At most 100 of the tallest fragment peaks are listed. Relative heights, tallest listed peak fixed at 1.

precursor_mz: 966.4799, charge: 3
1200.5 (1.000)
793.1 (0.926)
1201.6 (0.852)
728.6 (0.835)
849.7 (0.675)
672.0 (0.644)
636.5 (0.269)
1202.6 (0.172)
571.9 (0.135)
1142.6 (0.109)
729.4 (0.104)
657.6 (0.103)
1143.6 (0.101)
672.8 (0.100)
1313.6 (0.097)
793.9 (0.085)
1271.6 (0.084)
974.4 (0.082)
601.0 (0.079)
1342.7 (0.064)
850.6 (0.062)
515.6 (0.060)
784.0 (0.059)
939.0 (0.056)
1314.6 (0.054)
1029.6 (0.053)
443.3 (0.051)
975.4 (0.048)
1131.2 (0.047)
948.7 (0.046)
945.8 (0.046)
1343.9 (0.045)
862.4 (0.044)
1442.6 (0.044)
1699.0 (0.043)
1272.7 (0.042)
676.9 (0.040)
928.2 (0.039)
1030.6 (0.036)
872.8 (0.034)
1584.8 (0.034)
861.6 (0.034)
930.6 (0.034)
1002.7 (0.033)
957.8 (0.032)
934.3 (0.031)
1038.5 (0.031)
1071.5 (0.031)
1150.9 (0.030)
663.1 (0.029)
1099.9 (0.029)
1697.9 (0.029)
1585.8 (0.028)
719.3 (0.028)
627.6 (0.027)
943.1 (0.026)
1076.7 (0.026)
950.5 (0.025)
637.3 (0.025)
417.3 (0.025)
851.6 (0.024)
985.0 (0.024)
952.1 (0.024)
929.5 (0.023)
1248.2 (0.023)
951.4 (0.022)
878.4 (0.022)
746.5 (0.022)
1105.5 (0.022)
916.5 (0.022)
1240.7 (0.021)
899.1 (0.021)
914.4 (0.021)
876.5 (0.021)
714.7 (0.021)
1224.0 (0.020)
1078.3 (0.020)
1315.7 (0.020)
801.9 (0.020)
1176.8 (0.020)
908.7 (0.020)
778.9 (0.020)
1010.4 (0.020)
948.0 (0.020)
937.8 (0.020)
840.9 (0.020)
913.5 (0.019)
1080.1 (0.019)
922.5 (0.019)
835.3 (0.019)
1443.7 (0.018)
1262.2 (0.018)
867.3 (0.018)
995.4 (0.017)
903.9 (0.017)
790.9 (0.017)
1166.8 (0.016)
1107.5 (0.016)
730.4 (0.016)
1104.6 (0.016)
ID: [TMT6plex]-IENEENAIEAIELPEPEAMELER [0.90]
PTMs: a TMT 6/10/11-plex tag on the N-terminus
Formula: C121[13C]4H202N29[15N]O46S
Matched intensity: 71%
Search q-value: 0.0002
Protein match: Small subunit processome component 20 homolog (UTP20, O75691)
Organism: Homo sapiens
Precursor neutral mass: 2896.418 Da
Fragment assignments:
417.3: y3 +LER
974.4: y8
1200.5: y10 +PE
1313.6: y11 +L
657.6: y11(2+)
1442.6: y12 +E
878.4: y15(2+) +EAI
1029.6: b7
1142.6: b8 +I
571.9: b8(2+)
1271.6: b9 +E
636.5: b9(2+)
1342.7: b10 +A
672.0: b10(2+)
728.6: b11(2+) +I
1584.8: b12 +E
793.1: b12(2+)
1697.9: b13 +L
849.7: b13(2+)
975.4: y8+i
1030.6: b7+i
1201.6: y10+i
1272.7: b9+i
1443.7: y12+i
1585.8: b12+i

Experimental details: Sample from Homo sapiens. Experimental condition: fraction: 5. Digested with trypsin. Mass spectrometer Orbitrap Fusion Lumos, fragmentation CID. Fragments were measured at unit resolution, so match them within 0.5 m/z.